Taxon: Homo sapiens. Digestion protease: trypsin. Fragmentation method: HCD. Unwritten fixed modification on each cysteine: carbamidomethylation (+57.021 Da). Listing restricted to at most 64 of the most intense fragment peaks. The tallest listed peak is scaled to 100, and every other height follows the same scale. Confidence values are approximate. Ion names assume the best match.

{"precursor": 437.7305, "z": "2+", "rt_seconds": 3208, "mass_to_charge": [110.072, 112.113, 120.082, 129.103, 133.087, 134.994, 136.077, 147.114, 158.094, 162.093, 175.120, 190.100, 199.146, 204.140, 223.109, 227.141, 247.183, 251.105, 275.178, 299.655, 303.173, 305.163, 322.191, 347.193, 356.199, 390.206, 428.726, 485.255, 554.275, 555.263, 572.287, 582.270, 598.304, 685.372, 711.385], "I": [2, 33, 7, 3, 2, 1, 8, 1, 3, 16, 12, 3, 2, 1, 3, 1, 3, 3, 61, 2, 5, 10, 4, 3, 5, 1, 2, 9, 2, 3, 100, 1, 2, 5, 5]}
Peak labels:
- y1 +R, 175.120
- y2 +F, 322.191
- y3 +Y, 485.255
- y4 +S, 572.287
- y5 +L, 685.372
- b2 +(ac)-FL, 303.173
- b3 +S, 390.206
- y1-NH3, 158.094
- y2-NH3, 305.163
- y4-H2O, 554.275
- y4-NH3, 555.263
- a1, 162.093
- a2, 275.178
- precursor-H2O++, 428.726
- int(SY-CO), 223.109
- int(SY), 251.105
- imm F, 120.082
- imm Y, 136.077
Peptide matches:
1. (ac)-FLSYFR (99%)
Modifications: acetylation on the N-terminus; Molecular formula: C44H59N9O10; Monoisotopic mass: 873.4385 Da; Cleavages seen: 5 of 5; Measured neutral mass: 873.446 Da; Stretches of unproven order: none